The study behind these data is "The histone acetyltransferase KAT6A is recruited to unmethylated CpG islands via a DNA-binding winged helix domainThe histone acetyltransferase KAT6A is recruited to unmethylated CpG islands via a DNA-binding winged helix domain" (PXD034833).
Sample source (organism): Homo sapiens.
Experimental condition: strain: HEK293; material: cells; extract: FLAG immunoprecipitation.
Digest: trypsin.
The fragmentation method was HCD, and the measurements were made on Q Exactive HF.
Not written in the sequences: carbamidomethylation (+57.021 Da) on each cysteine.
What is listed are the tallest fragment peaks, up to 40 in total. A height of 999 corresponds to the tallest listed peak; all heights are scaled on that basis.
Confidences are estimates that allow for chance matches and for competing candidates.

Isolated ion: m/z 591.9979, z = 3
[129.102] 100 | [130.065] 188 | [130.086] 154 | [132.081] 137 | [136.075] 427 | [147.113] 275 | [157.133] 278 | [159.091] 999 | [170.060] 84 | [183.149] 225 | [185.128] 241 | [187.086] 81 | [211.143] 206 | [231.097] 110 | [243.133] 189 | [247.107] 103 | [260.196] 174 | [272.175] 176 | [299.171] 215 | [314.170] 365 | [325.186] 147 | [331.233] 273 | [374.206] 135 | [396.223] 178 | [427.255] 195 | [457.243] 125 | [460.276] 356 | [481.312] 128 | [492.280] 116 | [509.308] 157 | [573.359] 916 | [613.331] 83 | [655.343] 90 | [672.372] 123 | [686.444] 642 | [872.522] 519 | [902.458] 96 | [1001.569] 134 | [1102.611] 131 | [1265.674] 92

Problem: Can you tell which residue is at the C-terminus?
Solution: K, that is, lysine.

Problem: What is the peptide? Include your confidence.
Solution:
- LANPLYTEWILEAIK | very high, 99%

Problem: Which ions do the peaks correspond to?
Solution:
159.091 → immonium W
573.359 → y_5
686.444 → y_6
872.522 → y_7
136.075 → immonium Y
314.170 → internal LEA
460.276 → y_4
157.133 → a_2
147.113 → y_1
331.233 → y_3
185.128 → b_2
183.149 → internal PL-CO
299.171 → b_3
211.143 → internal PL
427.255 → internal ILEA
243.133 → internal LE
396.223 → b_4
260.196 → y_2
509.308 → b_5
130.086 → y_1-NH3
325.186 → internal NPL
374.206 → internal PLY
1001.569 → y_8
1102.611 → y_9
481.312 → a_5
672.372 → b_6
492.280 → b_5-NH3
231.097 → internal TE
129.102 → y_1-H2O
902.458 → b_8
1265.674 → y_10
655.343 → b_6-NH3

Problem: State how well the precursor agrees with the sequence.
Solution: The m/z calculates to 591.9977, so the error is +0.3 ppm.

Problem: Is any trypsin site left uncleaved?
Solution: Zero.

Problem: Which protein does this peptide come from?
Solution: Histone acetyltransferase KAT6A (KAT6A, Q92794), residues 4 to 18.